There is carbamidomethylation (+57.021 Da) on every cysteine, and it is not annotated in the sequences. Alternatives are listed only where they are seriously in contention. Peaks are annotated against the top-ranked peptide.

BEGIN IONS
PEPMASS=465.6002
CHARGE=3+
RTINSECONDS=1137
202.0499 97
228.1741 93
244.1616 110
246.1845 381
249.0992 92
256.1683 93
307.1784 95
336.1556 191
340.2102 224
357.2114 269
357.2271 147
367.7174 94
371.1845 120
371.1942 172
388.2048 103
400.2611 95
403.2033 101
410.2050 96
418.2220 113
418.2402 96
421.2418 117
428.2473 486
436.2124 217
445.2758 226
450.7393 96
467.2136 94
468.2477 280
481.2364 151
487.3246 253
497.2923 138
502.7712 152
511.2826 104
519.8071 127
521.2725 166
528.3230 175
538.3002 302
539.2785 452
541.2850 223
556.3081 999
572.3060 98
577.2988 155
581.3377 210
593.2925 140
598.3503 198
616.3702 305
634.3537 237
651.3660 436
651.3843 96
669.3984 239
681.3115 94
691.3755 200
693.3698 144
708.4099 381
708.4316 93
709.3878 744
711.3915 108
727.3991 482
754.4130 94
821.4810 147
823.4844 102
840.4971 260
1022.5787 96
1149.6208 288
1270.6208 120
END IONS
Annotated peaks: 246.1845 = y2+ +VK; 487.3246 = y4+ +LQ; 244.1616 = y4++; 598.3503 = y5+ +E(-18.01); 519.8071 = y9++; 228.1741 = b2+ +KV; 357.2114 = b3+ +E; 428.2473 = b4+ +A; 556.3081 = b5+ +Q; 669.3984 = b6+ +L; 511.2826 = b9++ +QE(-18.01)L; 1149.6208 = b10+ +Q; 581.3377 = y5-NH3+; 708.4099 = y6-H2O+; 709.3878 = y6-NH3+; 821.4810 = y7-H2O+; 538.3002 = b5-H2O+; 539.2785 = b5-NH3+; 651.3843 = b6-H2O+; 502.7712 = b9-NH3++; 481.2364 = int(QLQE(-18.01))
What it could be:
- KVEAQLQE(-18.01)LQVK (fair)

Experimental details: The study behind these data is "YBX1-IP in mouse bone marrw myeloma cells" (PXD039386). Sample from Mus musculus. Sample details: material: bone marrow myeloma cells; treatment: immunoprecipitation with anti-YBX1 antibody; extract: YBX1 immunoprecipitate, in-gel trypsin digest. Enzymatic digestion was performed using trypsin. Run on Q Exactive HF, fragmented with CID.